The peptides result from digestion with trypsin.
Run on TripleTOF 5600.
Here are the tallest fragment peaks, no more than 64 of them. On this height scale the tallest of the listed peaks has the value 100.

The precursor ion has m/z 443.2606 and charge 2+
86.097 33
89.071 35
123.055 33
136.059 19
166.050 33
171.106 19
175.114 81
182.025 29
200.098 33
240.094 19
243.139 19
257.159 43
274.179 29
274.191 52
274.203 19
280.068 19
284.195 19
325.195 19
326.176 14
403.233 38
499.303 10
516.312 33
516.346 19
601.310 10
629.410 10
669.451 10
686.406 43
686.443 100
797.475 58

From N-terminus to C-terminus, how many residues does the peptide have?
The peptide is 8 residues long.

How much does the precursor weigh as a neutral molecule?
Using (m/z − 1.00728) × 2, the mass is 884.507 Da.

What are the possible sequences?
1) AQGLLEVR | 99%

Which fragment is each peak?
immonium L/I at 86.10; b3-NH3 at 240.09; y2-NH3 at 257.16; y2 at 274.19; y3 at 403.23; y4 at 516.31; y5 at 629.41; y6 at 686.41

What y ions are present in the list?
y2, y3, y4, y5 and y6.

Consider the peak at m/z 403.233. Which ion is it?
m/z 403.233 = y3; the last 3 residues (EVR), charge 1+.